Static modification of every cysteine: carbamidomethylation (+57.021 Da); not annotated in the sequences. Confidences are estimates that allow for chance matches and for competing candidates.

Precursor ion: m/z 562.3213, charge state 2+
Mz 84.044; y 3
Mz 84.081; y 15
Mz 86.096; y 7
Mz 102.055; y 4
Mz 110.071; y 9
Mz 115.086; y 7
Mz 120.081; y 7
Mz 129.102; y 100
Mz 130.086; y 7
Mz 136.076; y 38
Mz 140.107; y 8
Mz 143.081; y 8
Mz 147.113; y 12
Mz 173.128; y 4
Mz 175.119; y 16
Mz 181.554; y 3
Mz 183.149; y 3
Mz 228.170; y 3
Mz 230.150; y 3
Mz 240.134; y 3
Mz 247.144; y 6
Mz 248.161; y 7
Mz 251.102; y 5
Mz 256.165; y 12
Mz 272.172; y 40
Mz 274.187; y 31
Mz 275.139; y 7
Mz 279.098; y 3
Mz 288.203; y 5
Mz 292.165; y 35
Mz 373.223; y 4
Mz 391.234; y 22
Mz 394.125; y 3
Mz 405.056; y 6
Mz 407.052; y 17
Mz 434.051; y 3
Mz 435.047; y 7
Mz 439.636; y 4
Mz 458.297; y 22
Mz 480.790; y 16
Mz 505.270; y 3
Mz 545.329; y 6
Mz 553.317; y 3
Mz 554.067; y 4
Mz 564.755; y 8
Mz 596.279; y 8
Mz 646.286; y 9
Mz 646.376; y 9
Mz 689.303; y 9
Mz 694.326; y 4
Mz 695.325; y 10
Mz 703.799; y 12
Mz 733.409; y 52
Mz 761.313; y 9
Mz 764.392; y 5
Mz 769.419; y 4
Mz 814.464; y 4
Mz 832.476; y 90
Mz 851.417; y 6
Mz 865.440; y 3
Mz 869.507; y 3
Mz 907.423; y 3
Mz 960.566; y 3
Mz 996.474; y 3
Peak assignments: 147.11 = y1; 248.16 = y2; 458.30 = y4; 545.33 = y5; 646.38 = y6; 733.41 = y7; 832.48 = y8; 960.57 = y9; 480.79 = y9++; 292.17 = b2; 391.23 = b3; 129.10 = y1-H2O; 130.09 = y1-NH3; 230.15 = y2-H2O; 814.46 = y8-H2O; 275.14 = b2-NH3; 373.22 = b3-H2O; 553.32 = p-H2O++; 228.17 = KV internal; 84.08 = immonium K-NH3; 86.10 = immonium L/I; 136.08 = immonium Y
Interpretation: YKVSTSPLTK - 0.99
Modifications: none
Calculated mass: 1122.6285 Da
Matched intensity: 59%
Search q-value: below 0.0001
Species: Homo sapiens
Residues whose order the peaks leave open: P7-L8

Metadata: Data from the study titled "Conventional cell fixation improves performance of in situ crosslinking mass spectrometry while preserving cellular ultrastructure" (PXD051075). Species listed for the study: Escherichia coli and Homo sapiens. The sample: strain: A549; material: cells; treatment: 4% formaldehyde fixation; dose: 1 mM labeling reagent; time: 30 min labeling; medium: Ham's F-12K with 10% FBS. The proteins underwent trypsin digestion. Mass spectrometer: Orbitrap Eclipse. Fragmentation method: HCD.